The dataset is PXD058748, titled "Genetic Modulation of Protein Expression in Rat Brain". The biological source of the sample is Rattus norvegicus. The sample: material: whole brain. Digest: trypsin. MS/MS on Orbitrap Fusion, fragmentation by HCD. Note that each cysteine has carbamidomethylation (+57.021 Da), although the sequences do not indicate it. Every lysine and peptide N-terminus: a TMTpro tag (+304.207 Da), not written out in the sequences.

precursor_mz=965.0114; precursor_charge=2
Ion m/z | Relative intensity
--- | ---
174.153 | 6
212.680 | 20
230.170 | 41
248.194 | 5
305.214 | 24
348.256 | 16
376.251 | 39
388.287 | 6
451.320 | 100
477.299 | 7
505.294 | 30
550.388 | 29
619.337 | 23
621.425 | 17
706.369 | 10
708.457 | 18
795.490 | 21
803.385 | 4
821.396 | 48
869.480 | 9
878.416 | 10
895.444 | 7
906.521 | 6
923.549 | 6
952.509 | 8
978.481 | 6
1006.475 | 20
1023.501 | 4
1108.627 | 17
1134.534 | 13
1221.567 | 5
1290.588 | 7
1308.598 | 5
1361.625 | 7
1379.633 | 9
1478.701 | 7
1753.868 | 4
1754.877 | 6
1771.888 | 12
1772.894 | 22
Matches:
1. AENSDGQQSSAVK | almost certain
Mods: only the fixed ones; Chemical formula: C67[13C]14H135N19[15N]4O30; Monoisotopic mass: 1928.0096 Da; Mass error: -0.7 ppm; Explained intensity: 77%; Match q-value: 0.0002; Species: Rattus norvegicus; Order not fixed by the main ion series: none
Peak labels: {"cleaved tag": 305.214, "a1": 348.256, "b1": 376.251, "y1": 451.320, "a2": 477.299, "b2": 505.294, "y2": 550.388, "b3": 619.337, "y3": 621.425, "b4": 706.369, "y4": 708.457, "y5": 795.490, "b5-H2O": 803.385, "b5": 821.396, "b6": 878.416, "y6-NH3": 906.521, "y6": 923.549, "a7": 978.481, "b7": 1006.475, "y8": 1108.627, "b8": 1134.534, "b9": 1221.567, "b10-H2O": 1290.588, "b10": 1308.598, "b11-H2O": 1361.625, "b11": 1379.633, "b12": 1478.701}